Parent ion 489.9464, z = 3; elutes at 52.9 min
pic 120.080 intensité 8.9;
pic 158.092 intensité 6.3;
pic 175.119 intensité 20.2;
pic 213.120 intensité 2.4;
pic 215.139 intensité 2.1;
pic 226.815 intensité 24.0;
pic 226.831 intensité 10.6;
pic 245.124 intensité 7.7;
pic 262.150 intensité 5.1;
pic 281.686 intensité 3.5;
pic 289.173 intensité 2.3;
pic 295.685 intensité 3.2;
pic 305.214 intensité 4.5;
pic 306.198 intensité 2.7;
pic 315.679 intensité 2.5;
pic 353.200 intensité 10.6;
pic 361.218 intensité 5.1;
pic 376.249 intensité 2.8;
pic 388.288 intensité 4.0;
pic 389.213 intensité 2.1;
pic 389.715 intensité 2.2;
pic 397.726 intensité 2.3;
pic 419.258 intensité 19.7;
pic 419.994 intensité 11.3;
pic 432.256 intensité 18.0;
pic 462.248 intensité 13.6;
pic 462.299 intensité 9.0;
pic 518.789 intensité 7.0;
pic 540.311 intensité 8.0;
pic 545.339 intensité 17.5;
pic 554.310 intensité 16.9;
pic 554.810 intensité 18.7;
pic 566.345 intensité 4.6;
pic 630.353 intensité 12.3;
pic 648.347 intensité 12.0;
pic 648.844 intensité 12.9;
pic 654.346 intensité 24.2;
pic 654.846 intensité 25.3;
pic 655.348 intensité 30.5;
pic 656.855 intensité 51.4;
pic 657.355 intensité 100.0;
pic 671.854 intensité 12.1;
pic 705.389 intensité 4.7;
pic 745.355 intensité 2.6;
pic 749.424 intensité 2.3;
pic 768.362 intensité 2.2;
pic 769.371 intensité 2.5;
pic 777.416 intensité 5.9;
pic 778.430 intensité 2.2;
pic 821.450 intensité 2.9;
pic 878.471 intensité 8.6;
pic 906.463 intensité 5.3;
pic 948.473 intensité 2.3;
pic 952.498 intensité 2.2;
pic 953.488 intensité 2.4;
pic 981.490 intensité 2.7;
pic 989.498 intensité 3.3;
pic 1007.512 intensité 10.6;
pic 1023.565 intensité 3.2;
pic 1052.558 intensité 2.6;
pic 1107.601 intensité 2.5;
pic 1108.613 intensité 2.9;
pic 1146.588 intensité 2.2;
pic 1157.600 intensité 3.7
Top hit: (tmtpro)-REGFELAVSR, probability 0.99
Mods: a TMTpro tag on the N-terminus | Elemental formula: C58[13C]7H107N17[15N]2O19 | Calculated mass: 1466.8166 Da | Backbone bonds with an ion: 9 of 9 | Measured neutral mass: 1466.817 Da
Fragment assignments:
pic 120.080 intensité 8.9 Imm-F;
pic 158.092 intensité 6.3 y(1)-NH3+;
pic 175.119 intensité 20.2 y(1)+;
pic 213.120 intensité 2.4 n/a;
pic 215.139 intensité 2.1 n/a;
pic 226.815 intensité 24.0 n/a;
pic 226.831 intensité 10.6 n/a;
pic 245.124 intensité 7.7 y(2)-NH3+;
pic 262.150 intensité 5.1 y(2)+;
pic 281.686 intensité 3.5 n/a;
pic 289.173 intensité 2.3 n/a;
pic 295.685 intensité 3.2 b(2)++;
pic 305.214 intensité 4.5 cleaved tag;
pic 306.198 intensité 2.7 n/a;
pic 315.679 intensité 2.5 b(3)-NH3++;
pic 353.200 intensité 10.6 n/a;
pic 361.218 intensité 5.1 y(3)+;
pic 376.249 intensité 2.8 n/a;
pic 388.288 intensité 4.0 n/a;
pic 389.213 intensité 2.1 b(4)-NH3++;
pic 389.715 intensité 2.2 n/a;
pic 397.726 intensité 2.3 b(4)++;
pic 419.258 intensité 19.7 n/a;
pic 419.994 intensité 11.3 n/a;
pic 432.256 intensité 18.0 y(4)+;
pic 462.248 intensité 13.6 b(5)++;
pic 462.299 intensité 9.0 n/a;
pic 518.789 intensité 7.0 b(6)++;
pic 540.311 intensité 8.0 n/a;
pic 545.339 intensité 17.5 y(5)+;
pic 554.310 intensité 16.9 b(7)++;
pic 554.810 intensité 18.7 b(7)++ 13C;
pic 566.345 intensité 4.6 n/a;
pic 630.353 intensité 12.3 b(3)-NH3+;
pic 648.347 intensité 12.0 n/a;
pic 648.844 intensité 12.9 n/a;
pic 654.346 intensité 24.2 n/a;
pic 654.846 intensité 25.3 n/a;
pic 655.348 intensité 30.5 n/a;
pic 656.855 intensité 51.4 n/a;
pic 657.355 intensité 100.0 y(6)-NH3+;
pic 671.854 intensité 12.1 n/a;
pic 705.389 intensité 4.7 n/a;
pic 745.355 intensité 2.6 n/a;
pic 749.424 intensité 2.3 n/a;
pic 768.362 intensité 2.2 n/a;
pic 769.371 intensité 2.5 n/a;
pic 777.416 intensité 5.9 b(4)-NH3+;
pic 778.430 intensité 2.2 n/a;
pic 821.450 intensité 2.9 y(7)+;
pic 878.471 intensité 8.6 y(8)+;
pic 906.463 intensité 5.3 b(5)-NH3+;
pic 948.473 intensité 2.3 n/a;
pic 952.498 intensité 2.2 n/a;
pic 953.488 intensité 2.4 n/a;
pic 981.490 intensité 2.7 n/a;
pic 989.498 intensité 3.3 y(9)-H2O+;
pic 1007.512 intensité 10.6 y(9)+;
pic 1023.565 intensité 3.2 n/a;
pic 1052.558 intensité 2.6 n/a;
pic 1107.601 intensité 2.5 b(7)+;
pic 1108.613 intensité 2.9 b(7)+ 13C;
pic 1146.588 intensité 2.2 n/a;
pic 1157.600 intensité 3.7 n/a

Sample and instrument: Digestion protease: trypsin. MS/MS acquired on Orbitrap Fusion Lumos.